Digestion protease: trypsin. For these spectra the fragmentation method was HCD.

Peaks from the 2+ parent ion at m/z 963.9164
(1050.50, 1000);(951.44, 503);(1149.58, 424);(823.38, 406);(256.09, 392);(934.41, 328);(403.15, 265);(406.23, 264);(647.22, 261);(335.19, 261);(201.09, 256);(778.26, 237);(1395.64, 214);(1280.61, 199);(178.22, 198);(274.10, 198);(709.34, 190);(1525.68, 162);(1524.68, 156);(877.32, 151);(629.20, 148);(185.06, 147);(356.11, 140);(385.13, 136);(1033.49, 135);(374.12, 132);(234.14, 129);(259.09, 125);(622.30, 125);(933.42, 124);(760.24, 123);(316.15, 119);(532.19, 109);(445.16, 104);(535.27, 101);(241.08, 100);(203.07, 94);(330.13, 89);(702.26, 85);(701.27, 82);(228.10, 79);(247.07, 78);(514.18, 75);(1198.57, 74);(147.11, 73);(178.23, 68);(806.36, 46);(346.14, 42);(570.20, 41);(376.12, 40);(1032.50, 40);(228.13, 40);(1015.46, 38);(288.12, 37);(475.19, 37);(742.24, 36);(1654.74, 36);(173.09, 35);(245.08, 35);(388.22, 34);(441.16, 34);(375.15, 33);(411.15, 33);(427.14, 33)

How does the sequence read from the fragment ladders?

Since the precursor at m/z 963.9164 has charge 2+, its neutral mass is 1925.818 Da.

y series, reading in from the C-terminus, initial value water plus a proton (19.018):
y1 147.11: +128.09 = K
y2 234.14: +87.03 = S
y3 335.19: +101.05 = T
y4 406.23: +71.04 = A
y5 535.27: +129.04 = E
y6 622.30: +87.03 = S
y7 709.34: +87.04 = S
y8 823.38: +114.04 = N
y9 951.44: +128.06 = Q
y10 1050.50: +99.06 = V
y11 1149.58: +99.08 = V
y12 1280.61: +131.03 = M
y13 1395.64: +115.03 = D
y14 1524.68: +129.04 = E
Final y -> MH+: 402.15 = an unread stretch

The b ladder begins at 1.007 (a proton) and is read from the N-terminus:
b2 203.07: +202.06 = a mass that would fit A + M, or D + S
b3 274.10: +71.03 = A
b4 403.15: +129.05 = E
b5 532.19: +129.04 = E
b6 647.22: +115.03 = D
b7 778.26: +131.04 = M
b8 877.32: +99.06 = V

Putting the steps together: {202.06}AEEDMVVQNSSEATSK. This is not a full sequence.

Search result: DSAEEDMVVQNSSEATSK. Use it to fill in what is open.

The gap of 202.06 is DS, calculated 202.059.
Whole peptide: calculated 1925.816 Da, measured 1925.818.

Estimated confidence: secure
Explained peaks:
  1050.50 y10
  951.44 y9
  1149.58 y11
  823.38 y8
  256.09 b3-H2O
  934.41 y9-NH3
  403.15 b4
  406.23 y4
  647.22 b6
  335.19 y3
  201.09 AE internal
  778.26 b7
  1395.64 y13
  1280.61 y12
  274.10 b3
  709.34 y7
  1525.68 y14 13C
  1524.68 y14
  877.32 b8
  629.20 b6-H2O
  185.06 b2-H2O
  356.11 EED-H2O internal
  385.13 b4-H2O
  374.12 EED internal
  234.14 y2
  259.09 EE internal
  622.30 y6
  933.42 y9-H2O
  760.24 b7-H2O
  532.19 b5
  445.16 AEED internal
  535.27 y5
  241.08 EE-H2O internal
  203.07 b2
  330.13 AEE internal
  247.07 DM internal
  514.18 b5-H2O
  147.11 y1
  806.36 y8-NH3
  346.14 DMV internal
  376.12 EDM internal
  1032.50 y10-H2O
  228.13 VQ internal
  288.12 SAE internal
  475.19 EDMV internal
  173.09 AT internal
  245.08 ED internal
  388.22 y4-H2O
  375.15 a4